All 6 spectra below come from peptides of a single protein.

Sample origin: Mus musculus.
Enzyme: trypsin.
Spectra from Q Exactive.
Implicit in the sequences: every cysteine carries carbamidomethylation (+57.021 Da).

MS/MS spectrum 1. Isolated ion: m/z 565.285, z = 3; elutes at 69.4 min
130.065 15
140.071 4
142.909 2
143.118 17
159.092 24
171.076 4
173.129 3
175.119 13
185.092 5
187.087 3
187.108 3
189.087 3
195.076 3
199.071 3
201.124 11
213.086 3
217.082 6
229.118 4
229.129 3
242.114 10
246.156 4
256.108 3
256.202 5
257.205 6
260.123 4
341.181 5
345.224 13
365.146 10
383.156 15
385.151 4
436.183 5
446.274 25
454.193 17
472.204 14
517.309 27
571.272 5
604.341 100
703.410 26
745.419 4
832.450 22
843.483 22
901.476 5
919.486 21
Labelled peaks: 175.119 -> y1 +R, 246.156 -> y2 +A, 345.224 -> y3 +V, 446.274 -> y4 +T, 517.309 -> y5 +A, 604.341 -> y6 +S, 703.410 -> y7 +V, 832.450 -> y8 +E, 919.486 -> y9 +S, 229.129 -> y2-NH3, 901.476 -> y9-H2O, 213.086 -> b2-H2O, 472.204 -> b5-H2O, 571.272 -> b6-H2O, 171.076 -> int. TS-H2O, 173.129 -> int. TV-CO, 187.108 -> int. VS, 189.087 -> int. TS, 199.071 -> int. SE-H2O, 201.124 -> int. TV, 217.082 -> int. SE, 229.118 -> int. EV, 242.114 -> int. STA-H2O, 260.123 -> int. STA, 159.092 -> W immonium
Proposed peptide: ETSTAVWSEVSATVAR
How sure: firm
Close rivals: -

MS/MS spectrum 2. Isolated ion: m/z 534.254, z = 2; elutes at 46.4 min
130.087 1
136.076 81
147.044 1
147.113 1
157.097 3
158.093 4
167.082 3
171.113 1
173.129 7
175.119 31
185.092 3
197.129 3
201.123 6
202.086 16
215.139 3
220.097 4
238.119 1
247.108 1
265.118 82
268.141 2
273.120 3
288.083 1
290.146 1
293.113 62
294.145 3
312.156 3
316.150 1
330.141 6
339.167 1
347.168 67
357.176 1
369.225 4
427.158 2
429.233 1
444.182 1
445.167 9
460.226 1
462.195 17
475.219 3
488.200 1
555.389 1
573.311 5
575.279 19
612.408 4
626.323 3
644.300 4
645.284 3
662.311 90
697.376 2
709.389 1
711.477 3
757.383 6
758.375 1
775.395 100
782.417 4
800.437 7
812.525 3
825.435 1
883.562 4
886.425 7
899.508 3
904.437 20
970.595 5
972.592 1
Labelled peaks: 175.119 -> y1 +R, 290.146 -> y2 +D, 347.168 -> y3 +G, 462.195 -> y4 +D, 575.279 -> y5 +I, 662.311 -> y6 +S, 775.395 -> y7 +I, 904.437 -> y8 +E, 293.113 -> b2 +YE, 158.093 -> y1-NH3, 273.120 -> y2-NH3, 330.141 -> y3-NH3, 444.182 -> y4-H2O, 445.167 -> y4-NH3, 644.300 -> y6-H2O, 645.284 -> y6-NH3, 757.383 -> y7-H2O, 758.375 -> y7-NH3, 886.425 -> y8-H2O, 475.219 -> b4-H2O, 265.118 -> a2, 173.129 -> int. IS-CO, 201.123 -> int. IS, 288.083 -> int. DGD, 316.150 -> int. SID, 429.233 -> int. ISID, 136.076 -> Y immonium
Proposed peptide: YEISIDGDR
How sure: firm
Close rivals: -

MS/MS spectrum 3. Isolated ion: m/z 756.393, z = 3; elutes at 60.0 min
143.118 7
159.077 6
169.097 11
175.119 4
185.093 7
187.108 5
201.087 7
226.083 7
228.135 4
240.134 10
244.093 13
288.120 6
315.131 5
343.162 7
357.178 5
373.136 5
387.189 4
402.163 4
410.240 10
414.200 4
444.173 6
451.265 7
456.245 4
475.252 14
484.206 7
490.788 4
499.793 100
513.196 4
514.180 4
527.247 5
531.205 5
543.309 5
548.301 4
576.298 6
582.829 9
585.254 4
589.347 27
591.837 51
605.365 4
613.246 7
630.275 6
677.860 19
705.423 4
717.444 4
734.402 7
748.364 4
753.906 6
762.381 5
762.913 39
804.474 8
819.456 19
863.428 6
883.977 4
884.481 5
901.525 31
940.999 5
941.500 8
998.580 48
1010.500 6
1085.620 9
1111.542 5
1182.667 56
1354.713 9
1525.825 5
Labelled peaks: 175.119 -> y1 +R, 589.347 -> y5, 717.444 -> y6 +K, 804.474 -> y7 +S, 901.525 -> y8 +P, 451.265 -> y8 2+, 998.580 -> y9 +P, 499.793 -> y9 2+, 1085.620 -> y10 +S, 543.309 -> y10 2+, 1182.667 -> y11 +P, 591.837 -> y11 2+, 1354.713 -> y13 +GD, 677.860 -> y13 2+, 734.402 -> y14 2+ +I, 762.913 -> y15 2+ +G, 819.456 -> y16 2+ +I, 883.977 -> y17 2+ +E, 940.999 -> y18 2+ +N, 187.108 -> b2 +VS, 387.189 -> b4 +AE, 630.275 -> b6 +NE, 490.788 -> y9-H2O 2+, 582.829 -> y11-H2O 2+, 753.906 -> y15-H2O 2+, 169.097 -> b2-H2O, 240.134 -> b3-H2O, 484.206 -> b5-NH3, 613.246 -> b6-NH3, 159.077 -> int. SA, 185.093 -> int. PS, 201.087 -> int. AE, 226.083 -> int. EN-H2O, 228.135 -> int. GIG, 244.093 -> int. EN, 288.120 -> int. SAE, 315.131 -> int. AEN, 343.162 -> int. GIGD, 357.178 -> int. NEI, 373.136 -> int. ENE, 402.163 -> int. SAEN, 410.240 -> int. PPSK, 414.200 -> int. NEIG, 444.173 -> int. AENE, 884.481 -> y17 2+ isotope, 941.500 -> y18 2+ isotope
Proposed peptide: VSAENEIGIGDPSPPSKPVFAR
How sure: firm
Close rivals: -

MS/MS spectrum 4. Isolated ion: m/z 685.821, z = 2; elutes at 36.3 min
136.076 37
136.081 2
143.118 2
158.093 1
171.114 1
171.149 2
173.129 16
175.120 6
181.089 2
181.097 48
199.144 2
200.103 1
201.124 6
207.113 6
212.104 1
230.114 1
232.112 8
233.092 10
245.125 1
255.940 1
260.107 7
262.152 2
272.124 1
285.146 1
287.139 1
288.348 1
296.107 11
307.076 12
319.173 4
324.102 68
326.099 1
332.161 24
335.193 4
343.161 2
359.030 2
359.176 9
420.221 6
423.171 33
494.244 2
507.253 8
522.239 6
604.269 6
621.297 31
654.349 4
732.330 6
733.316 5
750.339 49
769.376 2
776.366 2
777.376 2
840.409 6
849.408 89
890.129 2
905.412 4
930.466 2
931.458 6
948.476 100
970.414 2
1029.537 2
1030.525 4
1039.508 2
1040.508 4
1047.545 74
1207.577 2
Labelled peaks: 175.120 -> y1 +R, 262.152 -> y2 +S, 319.173 -> y3 +G, 420.221 -> y4 +T, 507.253 -> y5 +S, 849.408 -> y8 +VEN, 948.476 -> y9 +V, 1047.545 -> y10 +V, 1207.577 -> y11 +C, 324.102 -> b2 +YC, 423.171 -> b3 +V, 522.239 -> b4 +V, 158.093 -> y1-NH3, 245.125 -> y2-NH3, 604.269 -> y6-NH3, 733.316 -> y7-NH3, 930.466 -> y9-H2O, 931.458 -> y9-NH3, 1029.537 -> y10-H2O, 1030.525 -> y10-NH3, 296.107 -> a2, 494.244 -> a4, 171.149 -> int. VV-CO, 199.144 -> int. VV, 232.112 -> int. CV-CO, 260.107 -> int. CV, 343.161 -> int. VEN, 359.176 -> int. CVV, 136.076 -> Y immonium
Proposed peptide: YCVVVENSTGSR
How sure: firm
Close rivals: -

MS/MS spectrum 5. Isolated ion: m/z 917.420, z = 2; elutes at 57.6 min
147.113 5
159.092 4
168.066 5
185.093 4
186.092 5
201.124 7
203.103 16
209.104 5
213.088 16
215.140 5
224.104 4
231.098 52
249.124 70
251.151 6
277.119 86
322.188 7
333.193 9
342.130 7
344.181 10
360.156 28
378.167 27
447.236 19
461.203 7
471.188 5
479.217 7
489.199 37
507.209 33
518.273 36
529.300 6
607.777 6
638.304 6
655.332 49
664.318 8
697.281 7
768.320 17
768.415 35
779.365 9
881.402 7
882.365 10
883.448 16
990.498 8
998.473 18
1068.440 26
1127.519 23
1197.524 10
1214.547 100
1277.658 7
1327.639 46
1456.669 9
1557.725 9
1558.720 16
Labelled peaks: 147.113 -> y1 +K, 333.193 -> y2 +W, 447.236 -> y3 +N, 518.273 -> y4 +A, 655.332 -> y5 +H, 768.415 -> y6 +I, 883.448 -> y7 +D, 998.473 -> y8 +D, 1127.519 -> y9 +E, 1214.547 -> y10 +S, 607.777 -> y10 2+, 1327.639 -> y11 +I, 664.318 -> y11 2+, 1456.669 -> y12 +E, 1557.725 -> y13 +T, 779.365 -> y13 2+, 277.119 -> b2 +FE, 378.167 -> b3 +T, 507.209 -> b4 +E, 638.304 -> y5-NH3, 1197.524 -> y10-NH3, 360.156 -> b3-H2O, 489.199 -> b4-H2O, 249.124 -> a2, 479.217 -> a4, 201.124 -> int. IS, 203.103 -> int. ET-CO, 209.104 -> int. HA, 213.088 -> int. ET-H2O, 231.098 -> int. ET, 251.151 -> int. IH, 322.188 -> int. IHA, 344.181 -> int. TEI, 159.092 -> W immonium, 1558.720 -> y13 isotope
Proposed peptide: FETEISEDDIHANWK
How sure: firm
Close rivals: -

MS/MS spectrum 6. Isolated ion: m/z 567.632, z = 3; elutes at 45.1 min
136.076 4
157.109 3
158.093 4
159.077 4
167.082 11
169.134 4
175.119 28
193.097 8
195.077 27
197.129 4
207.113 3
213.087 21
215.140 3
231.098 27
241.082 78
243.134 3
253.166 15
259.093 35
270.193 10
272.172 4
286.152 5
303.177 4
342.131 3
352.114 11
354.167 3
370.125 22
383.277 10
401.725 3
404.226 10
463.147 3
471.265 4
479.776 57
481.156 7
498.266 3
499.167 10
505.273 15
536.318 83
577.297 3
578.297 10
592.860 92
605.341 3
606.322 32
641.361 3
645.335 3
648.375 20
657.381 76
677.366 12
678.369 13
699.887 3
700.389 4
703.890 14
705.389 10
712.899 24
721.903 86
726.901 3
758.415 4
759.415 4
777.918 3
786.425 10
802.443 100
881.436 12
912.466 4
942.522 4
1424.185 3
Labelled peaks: 175.119 -> y1 +R, 303.177 -> y2 +Q, 404.226 -> y3 +T, 505.273 -> y4 +T, 606.322 -> y5 +T, 705.389 -> y6 +V, 802.443 -> y7 +P, 401.725 -> y7 2+, 479.776 -> y8 2+ +R, 536.318 -> y9 2+ +L, 592.860 -> y10 2+ +L, 657.381 -> y11 2+ +E, 721.903 -> y12 2+ +E, 786.425 -> y13 2+ +E, 259.093 -> b2 +EE, 157.109 -> y1-H2O, 158.093 -> y1-NH3, 286.152 -> y2-NH3, 471.265 -> y8-NH3 2+, 648.375 -> y11-H2O 2+, 712.899 -> y12-H2O 2+, 777.918 -> y13-NH3 2+, 241.082 -> b2-H2O, 370.125 -> b3-H2O, 499.167 -> b4-H2O, 881.436 -> b7-H2O, 231.098 -> a2, 169.134 -> int. PV-CO, 197.129 -> int. PV, 215.140 -> int. EL-CO, 243.134 -> int. EL, 270.193 -> int. LR, 383.277 -> int. LLR
Proposed peptide: EEEELLRPVTTTQR
How sure: firm
Close rivals: -

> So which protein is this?
Titin (Ttn, A2ASS6).